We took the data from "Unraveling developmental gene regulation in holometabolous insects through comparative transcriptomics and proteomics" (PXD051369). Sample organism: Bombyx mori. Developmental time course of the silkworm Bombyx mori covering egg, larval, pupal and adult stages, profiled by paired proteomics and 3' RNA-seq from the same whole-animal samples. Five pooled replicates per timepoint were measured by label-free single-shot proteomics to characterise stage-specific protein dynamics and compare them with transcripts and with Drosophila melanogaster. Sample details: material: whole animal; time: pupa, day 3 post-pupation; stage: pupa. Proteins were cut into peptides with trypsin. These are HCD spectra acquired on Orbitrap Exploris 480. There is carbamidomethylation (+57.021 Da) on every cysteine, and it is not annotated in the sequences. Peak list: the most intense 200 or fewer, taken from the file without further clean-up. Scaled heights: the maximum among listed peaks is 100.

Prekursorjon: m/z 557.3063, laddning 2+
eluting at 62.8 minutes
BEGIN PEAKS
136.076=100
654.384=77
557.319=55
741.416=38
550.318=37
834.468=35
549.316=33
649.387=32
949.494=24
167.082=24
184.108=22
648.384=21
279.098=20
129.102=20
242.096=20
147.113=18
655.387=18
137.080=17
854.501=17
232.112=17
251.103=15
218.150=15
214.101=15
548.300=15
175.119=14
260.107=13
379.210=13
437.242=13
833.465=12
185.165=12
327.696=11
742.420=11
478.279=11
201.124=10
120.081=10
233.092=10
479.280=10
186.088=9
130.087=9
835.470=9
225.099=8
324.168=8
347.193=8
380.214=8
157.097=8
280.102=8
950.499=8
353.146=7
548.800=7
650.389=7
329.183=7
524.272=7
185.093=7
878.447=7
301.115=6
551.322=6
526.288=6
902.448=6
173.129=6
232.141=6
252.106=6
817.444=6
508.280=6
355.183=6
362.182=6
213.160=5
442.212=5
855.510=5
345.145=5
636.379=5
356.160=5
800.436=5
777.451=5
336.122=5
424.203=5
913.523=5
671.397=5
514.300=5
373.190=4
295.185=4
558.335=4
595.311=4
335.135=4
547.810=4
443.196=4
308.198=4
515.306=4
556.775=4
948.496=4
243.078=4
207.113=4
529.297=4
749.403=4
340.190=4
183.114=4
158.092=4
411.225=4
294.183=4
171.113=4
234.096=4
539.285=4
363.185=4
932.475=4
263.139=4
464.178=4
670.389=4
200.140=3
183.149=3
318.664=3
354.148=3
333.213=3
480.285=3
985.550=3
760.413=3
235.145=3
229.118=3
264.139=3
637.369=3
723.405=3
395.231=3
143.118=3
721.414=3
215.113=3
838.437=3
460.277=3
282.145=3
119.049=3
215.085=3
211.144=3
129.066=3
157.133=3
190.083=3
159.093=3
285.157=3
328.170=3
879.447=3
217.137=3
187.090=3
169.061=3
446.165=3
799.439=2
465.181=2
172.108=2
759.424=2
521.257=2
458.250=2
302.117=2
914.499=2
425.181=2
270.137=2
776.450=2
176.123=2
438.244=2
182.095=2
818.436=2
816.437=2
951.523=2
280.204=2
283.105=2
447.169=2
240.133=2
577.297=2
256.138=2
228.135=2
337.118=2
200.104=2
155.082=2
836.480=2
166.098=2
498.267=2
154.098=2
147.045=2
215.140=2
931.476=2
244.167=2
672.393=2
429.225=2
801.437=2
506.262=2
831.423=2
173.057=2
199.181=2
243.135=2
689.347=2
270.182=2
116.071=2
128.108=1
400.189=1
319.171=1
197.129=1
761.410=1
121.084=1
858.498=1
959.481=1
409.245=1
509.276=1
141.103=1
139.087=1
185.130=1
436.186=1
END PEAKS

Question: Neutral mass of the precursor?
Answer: 1112.598 Da, found by subtracting 1.00728 from the m/z and multiplying the difference by 2.

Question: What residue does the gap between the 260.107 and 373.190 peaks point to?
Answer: They sit 113.083 apart, and that matches leucine or isoleucine (L/I) (residue mass 113.084).

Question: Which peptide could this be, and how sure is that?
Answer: QMISPPIEAK
Probability: 90%
Competing matches: none in contention

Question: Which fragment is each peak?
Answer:
m/z 654.384: y6
m/z 741.416: y7
m/z 129.102: y1-H2O
m/z 242.096: b2-H2O
m/z 147.113: y1
m/z 655.387: y6 M+1
m/z 854.501: y8
m/z 232.112: a2
m/z 218.150: y2
m/z 548.300: parent-H2O^2
m/z 260.107: b2
m/z 437.242: internal PPIE
m/z 327.696: y6^2
m/z 742.420: y7 M+1
m/z 201.124: y2-NH3
m/z 130.087: y1-NH3
m/z 347.193: y3
m/z 548.800: parent-H2O^2 M+1
m/z 329.183: y3-H2O
m/z 878.447: b8-H2O
m/z 508.280: internal PPIEA
m/z 355.183: b3-H2O
m/z 442.212: b4-H2O
m/z 855.510: y8 M+1
m/z 636.379: y6-H2O
m/z 373.190: b3
m/z 443.196: b4-NH3
m/z 308.198: internal PPI
m/z 243.078: b2-NH3
m/z 749.403: b7-H2O
m/z 340.190: internal PIE
m/z 411.225: internal PIEA
m/z 200.140: y2-H2O
m/z 985.550: y9
m/z 723.405: y7-H2O
m/z 395.231: internal ISPP
m/z 460.277: y4
m/z 282.145: internal SPP
m/z 879.447: b8-H2O M+1
m/z 438.244: internal PPIE M+1
Looks chimeric with: YDGQVAVFGR (2+, m/z 556.28): y1 175.119, y2 232.141, b2 279.098, b3 336.122, y3 379.210, b4 464.178, y4 478.279, y5 549.316, y6 648.384, y8 833.465, y9 948.496